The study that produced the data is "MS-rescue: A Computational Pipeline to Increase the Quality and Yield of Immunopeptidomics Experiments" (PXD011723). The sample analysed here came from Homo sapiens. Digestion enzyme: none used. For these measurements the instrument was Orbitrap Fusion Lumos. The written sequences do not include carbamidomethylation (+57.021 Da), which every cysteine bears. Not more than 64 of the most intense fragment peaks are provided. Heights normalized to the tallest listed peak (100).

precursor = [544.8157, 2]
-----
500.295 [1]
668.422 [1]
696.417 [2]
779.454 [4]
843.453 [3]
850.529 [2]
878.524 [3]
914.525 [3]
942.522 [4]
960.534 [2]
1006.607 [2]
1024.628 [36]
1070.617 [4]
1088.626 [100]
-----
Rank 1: RSQKPVM(+15.99)VK (0.90)
Calculated mass: 1087.6172 Da | Precursor mass error: -0.3 ppm | Share of listed intensity explained: 72% | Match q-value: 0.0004 | Protein match: Large ribosomal subunit protein eL28 (RPL28, P46779) | Organism: Homo sapiens | Observed mass: 1087.617 Da | Residues whose order the peaks leave open: R1-K4, P5-V6
Peak labels: b4+ 500.295, b6+ 696.417, b7+ 843.453, b8+ 942.522, y8-H2O+ 914.525, b7-CH4SO+ 779.454, b8-CH4SO+ 878.524, a6+ 668.422, prec+ 1088.626